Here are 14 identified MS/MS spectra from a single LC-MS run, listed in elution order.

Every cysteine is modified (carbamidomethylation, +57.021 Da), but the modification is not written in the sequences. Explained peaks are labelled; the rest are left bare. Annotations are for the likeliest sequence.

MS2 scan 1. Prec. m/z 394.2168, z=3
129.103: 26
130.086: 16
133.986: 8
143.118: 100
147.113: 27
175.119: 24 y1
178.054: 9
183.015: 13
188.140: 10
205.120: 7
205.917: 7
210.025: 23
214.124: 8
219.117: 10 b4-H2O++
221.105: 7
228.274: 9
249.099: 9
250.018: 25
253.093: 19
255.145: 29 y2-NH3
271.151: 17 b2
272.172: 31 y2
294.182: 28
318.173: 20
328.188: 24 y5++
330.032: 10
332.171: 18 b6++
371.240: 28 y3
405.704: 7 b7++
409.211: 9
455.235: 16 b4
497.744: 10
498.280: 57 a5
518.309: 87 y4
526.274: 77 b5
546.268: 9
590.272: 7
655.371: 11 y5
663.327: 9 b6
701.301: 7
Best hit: RNPSAHFVPR (confidence 99%)

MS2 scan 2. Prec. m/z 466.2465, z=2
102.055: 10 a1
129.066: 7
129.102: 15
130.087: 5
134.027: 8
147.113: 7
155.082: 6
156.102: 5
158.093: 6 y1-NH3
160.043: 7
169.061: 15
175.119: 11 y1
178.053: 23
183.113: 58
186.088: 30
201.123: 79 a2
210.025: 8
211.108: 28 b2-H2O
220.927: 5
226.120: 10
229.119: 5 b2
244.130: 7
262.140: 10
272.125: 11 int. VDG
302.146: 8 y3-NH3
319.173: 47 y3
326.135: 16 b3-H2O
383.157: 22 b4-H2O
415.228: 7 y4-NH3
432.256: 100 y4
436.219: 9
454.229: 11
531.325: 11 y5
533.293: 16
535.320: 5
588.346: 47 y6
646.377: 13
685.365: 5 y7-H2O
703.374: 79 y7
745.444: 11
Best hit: EVDGVLGSR (confidence 99%)

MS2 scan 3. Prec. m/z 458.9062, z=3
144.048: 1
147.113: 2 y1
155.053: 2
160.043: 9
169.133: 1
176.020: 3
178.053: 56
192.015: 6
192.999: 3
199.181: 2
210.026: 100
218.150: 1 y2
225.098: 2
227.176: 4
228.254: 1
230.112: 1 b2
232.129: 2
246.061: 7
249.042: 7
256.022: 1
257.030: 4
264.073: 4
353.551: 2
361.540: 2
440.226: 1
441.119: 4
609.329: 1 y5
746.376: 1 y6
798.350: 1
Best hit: TQQSALHYDIAK (confidence 90%)

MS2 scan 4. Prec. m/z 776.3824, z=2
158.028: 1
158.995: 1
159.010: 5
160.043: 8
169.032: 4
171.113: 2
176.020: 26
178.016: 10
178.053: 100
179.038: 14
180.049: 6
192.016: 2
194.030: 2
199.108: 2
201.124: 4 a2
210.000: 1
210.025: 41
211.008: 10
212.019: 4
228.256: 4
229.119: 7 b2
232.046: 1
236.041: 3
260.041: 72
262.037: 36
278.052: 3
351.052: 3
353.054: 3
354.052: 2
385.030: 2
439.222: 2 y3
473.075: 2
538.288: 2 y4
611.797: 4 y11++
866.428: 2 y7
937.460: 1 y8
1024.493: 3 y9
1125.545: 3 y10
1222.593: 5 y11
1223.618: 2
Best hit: VETPTSANDVVYEK (confidence 90%)

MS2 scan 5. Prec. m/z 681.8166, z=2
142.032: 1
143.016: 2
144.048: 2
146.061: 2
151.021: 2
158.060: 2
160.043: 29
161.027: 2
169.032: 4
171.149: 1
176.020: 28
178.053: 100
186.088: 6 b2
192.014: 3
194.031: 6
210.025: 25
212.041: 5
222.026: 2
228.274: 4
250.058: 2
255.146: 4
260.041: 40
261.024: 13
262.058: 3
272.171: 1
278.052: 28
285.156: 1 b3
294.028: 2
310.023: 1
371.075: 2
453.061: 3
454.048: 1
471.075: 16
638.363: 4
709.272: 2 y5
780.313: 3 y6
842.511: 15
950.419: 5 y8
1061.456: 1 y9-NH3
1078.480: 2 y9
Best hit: ANVQGLACDVCR (confidence 90%)

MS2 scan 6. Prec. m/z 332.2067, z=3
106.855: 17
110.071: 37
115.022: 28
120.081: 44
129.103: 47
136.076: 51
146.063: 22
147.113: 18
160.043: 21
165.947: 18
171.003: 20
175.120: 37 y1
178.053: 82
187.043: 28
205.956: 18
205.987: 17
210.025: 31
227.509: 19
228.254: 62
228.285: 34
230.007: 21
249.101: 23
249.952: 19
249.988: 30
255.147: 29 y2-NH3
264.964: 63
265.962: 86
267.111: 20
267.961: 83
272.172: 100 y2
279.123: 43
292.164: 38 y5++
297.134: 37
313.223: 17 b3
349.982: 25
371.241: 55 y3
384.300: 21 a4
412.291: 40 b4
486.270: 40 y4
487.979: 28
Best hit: KLAVPDVPR (confidence 99%)

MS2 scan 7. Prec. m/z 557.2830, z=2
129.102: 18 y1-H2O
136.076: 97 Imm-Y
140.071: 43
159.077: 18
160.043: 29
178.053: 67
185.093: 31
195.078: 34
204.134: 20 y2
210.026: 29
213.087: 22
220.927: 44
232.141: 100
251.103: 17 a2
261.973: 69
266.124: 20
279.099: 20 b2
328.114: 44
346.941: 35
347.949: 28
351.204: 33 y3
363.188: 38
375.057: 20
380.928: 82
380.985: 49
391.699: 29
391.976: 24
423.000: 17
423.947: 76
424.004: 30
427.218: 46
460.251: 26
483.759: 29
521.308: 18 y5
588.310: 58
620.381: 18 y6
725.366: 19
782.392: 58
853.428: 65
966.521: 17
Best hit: YDSQVAVFGK (confidence 90%)

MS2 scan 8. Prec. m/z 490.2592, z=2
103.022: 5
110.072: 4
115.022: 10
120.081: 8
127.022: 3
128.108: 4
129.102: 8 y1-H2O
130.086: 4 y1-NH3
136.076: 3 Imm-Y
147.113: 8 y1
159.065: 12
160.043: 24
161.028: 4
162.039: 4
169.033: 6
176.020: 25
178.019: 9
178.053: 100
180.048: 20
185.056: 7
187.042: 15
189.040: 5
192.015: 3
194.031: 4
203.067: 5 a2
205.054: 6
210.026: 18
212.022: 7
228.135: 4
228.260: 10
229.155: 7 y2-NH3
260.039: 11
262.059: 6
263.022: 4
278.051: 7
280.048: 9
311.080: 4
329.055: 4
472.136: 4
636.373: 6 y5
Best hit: DDLVQYVK (confidence 90%)

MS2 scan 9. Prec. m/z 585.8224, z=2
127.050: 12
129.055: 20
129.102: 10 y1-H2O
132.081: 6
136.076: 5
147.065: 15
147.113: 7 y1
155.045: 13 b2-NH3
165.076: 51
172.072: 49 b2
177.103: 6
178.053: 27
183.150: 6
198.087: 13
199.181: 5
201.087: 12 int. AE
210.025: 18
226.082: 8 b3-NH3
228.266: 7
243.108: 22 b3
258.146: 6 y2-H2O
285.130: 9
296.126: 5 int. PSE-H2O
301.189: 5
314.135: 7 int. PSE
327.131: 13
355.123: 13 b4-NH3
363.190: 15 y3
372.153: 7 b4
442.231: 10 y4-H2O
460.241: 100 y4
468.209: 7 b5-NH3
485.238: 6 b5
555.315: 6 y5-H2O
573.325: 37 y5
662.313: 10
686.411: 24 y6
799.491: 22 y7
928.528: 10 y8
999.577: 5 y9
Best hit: GNAELILPSEK (confidence 99%)

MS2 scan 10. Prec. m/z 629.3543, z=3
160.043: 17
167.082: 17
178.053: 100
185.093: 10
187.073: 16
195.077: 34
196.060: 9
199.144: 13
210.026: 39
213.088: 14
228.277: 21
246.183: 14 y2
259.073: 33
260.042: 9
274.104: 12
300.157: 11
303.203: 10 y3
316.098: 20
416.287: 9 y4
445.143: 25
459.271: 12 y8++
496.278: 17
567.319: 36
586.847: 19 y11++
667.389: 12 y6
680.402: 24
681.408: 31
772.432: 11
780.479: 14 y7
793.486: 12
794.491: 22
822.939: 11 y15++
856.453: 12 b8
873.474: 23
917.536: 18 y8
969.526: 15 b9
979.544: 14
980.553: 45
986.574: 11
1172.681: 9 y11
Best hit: KLDEEVAALHLNHLGVK (confidence 99%)

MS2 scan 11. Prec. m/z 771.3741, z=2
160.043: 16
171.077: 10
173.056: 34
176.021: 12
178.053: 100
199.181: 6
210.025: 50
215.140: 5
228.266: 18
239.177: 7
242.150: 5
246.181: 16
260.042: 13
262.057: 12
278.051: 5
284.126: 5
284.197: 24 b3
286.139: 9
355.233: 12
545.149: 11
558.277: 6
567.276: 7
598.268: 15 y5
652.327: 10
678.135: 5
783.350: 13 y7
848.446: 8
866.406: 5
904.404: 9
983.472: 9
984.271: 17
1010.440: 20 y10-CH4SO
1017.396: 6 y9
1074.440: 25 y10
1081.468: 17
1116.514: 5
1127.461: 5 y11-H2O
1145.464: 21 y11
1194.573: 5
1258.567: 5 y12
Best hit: LGILAGSM(+15.99)GQGCSFK (confidence 90%)

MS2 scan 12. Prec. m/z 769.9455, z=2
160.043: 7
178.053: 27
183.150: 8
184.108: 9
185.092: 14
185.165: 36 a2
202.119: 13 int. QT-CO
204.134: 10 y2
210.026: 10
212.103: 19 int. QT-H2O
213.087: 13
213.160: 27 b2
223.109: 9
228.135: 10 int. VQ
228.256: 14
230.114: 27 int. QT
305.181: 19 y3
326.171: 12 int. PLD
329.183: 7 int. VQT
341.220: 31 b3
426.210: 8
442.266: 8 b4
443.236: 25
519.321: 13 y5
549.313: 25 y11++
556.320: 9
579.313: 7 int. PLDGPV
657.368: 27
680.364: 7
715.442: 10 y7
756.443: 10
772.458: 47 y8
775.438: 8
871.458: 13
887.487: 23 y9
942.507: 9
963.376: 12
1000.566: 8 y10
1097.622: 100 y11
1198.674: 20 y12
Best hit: IVQTPLDGPVTITGK (confidence 99%)

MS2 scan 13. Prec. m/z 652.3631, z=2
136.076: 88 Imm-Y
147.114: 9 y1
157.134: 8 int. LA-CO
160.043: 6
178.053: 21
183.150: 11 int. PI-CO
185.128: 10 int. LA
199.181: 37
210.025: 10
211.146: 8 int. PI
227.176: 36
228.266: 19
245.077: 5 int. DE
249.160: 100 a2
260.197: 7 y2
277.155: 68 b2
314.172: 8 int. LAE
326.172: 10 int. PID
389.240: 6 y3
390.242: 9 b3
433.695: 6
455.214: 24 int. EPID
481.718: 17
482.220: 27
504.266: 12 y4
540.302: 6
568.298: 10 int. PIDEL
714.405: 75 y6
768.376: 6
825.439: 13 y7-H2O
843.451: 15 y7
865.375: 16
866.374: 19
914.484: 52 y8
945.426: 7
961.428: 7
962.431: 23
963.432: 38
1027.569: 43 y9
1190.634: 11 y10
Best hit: IYLAEPIDELK (confidence 99%)

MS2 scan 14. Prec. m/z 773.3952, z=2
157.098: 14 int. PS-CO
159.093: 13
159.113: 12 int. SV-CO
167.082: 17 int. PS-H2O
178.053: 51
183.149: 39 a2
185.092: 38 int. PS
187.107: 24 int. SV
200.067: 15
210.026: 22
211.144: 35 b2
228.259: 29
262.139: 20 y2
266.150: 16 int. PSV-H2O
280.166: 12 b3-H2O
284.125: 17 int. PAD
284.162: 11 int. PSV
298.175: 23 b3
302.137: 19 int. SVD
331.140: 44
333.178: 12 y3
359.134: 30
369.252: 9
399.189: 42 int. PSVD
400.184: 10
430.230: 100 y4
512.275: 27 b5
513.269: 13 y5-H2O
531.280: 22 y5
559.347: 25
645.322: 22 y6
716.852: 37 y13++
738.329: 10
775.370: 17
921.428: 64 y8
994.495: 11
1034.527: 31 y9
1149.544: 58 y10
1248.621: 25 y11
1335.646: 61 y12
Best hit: LPSVDLFENTPADK (confidence 99%)

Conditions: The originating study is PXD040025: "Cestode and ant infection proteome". The sample was obtained from Temnothorax nylanderi. Proteins were digested with trypsin. Precursors were fragmented using HCD; instrument: Q Exactive HF.